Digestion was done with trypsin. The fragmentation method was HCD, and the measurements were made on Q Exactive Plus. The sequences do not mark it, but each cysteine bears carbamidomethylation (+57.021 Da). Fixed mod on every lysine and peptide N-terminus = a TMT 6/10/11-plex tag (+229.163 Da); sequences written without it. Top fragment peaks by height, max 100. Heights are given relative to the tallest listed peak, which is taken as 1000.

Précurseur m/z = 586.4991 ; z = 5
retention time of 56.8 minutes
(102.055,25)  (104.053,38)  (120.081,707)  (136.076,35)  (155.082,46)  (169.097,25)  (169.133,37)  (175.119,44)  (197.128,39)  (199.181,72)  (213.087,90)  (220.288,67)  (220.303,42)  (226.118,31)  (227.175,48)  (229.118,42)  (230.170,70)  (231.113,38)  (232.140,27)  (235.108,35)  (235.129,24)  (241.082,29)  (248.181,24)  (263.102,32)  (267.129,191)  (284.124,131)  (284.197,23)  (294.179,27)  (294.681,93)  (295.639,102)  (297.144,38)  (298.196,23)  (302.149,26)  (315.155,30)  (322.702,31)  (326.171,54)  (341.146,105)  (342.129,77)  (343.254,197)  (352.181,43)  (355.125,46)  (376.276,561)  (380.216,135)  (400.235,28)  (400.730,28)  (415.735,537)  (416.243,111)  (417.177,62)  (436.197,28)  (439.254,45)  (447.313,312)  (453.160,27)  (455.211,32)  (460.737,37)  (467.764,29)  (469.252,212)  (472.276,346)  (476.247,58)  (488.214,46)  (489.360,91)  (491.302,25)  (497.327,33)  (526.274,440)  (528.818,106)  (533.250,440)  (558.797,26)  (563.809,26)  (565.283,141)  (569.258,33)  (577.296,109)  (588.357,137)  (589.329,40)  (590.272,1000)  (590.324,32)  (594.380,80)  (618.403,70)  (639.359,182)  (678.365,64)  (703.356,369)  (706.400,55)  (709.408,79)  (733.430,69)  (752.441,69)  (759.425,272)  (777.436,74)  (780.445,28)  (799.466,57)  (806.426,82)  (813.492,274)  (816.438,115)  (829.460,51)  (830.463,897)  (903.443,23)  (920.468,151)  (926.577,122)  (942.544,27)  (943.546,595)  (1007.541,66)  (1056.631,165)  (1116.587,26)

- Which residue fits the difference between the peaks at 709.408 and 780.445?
  Gap 71.037: alanine (A), residue mass 71.037.

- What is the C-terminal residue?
  K (lysine).

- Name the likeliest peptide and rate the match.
  GYDLQNPVEENIFDMGPADFAK
Conf.: secure, 99%

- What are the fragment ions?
  376.28	y1 +K
447.31	y2 +A
594.38	y3 +F
709.41	y4 +D
780.45	y5 +A
439.25	y6++ +P
467.76	y7++ +G
565.28	b3 +GYD
678.37	b4 +L
806.43	b5 +Q
920.47	b6 +N
1116.59	b8 +PV
903.44	b6-NH3
102.06	imm(E)
104.05	imm(M)
120.08	imm(F)
136.08	imm(Y)
230.17	tag ion

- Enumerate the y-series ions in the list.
  y1, y2, y3, y4, y5, y6 and y7.

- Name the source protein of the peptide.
  Glutamine synthetase (DQK91_03950, A0A6P1ZJN8), residues 365 to 386; it is shared, with other genes numbering 1.

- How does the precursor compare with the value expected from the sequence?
  Theory gives m/z 586.4956; the error is then +5.9 ppm.

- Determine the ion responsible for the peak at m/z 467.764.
  m/z 467.764 corresponds to y7++, i.e. the last 7 residues (GPADFAK), charge 2+.